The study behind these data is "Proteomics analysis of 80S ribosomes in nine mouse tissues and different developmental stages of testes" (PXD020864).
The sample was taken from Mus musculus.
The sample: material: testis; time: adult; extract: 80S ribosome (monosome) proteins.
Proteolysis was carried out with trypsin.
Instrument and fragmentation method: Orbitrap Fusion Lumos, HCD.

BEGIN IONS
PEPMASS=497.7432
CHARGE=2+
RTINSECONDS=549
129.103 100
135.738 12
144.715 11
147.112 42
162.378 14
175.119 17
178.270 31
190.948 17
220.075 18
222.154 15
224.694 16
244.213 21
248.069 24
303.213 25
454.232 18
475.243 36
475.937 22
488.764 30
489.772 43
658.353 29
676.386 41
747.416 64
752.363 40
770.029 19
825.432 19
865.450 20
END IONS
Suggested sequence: SC(cam)AEIMRK
Chance of being right: 98%
Modifications: carbamidomethylation on C2 | Chemical formula: C39H71N13O13S2 | Calculated mass: 993.4736 Da | Precursor error: -1.7 ppm | Explained intensity: 37% | Backbone bonds with an ion: 3 of 7 | Protein match: Cysteine-rich perinuclear theca 12 (Cypt12, Q9DAR6) | Protein positions: 48-55 | Observed mass: 993.472 Da | Order not fixed by the main ion series: S1-C2, A3-M6
Annotation: 129.103 (y1-H2O+), 147.112 (y1+), 220.075 (a2+), 248.069 (b2+), 303.213 (y2+), 747.416 (y6+)